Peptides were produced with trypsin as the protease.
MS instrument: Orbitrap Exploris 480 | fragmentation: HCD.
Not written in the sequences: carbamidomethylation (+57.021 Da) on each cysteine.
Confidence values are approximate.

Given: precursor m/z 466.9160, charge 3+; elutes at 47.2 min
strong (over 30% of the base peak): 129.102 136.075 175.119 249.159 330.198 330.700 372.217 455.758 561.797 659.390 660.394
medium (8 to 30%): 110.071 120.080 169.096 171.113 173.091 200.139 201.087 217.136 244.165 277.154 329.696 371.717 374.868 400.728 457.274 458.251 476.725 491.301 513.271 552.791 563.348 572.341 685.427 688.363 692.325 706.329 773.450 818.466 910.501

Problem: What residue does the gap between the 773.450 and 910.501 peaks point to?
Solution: Peak-to-peak difference 137.051; matches histidine (H), residue mass 137.059.

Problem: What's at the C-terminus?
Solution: Arginine (R).

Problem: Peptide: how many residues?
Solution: 11 amino acid residues.

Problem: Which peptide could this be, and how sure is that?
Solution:
- LYPDHEDLLKR (99%)

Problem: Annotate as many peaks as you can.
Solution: 110.071 imm. H, 136.075 imm. Y, 175.119 y1, 200.139 y3-NH3++, 249.159 a2, 277.154 b2, 374.868 y9+++, 455.758 y7++, 513.271 y8++, 552.791 y9-H2O++, 561.797 y9++, 773.450 y6, 910.501 y7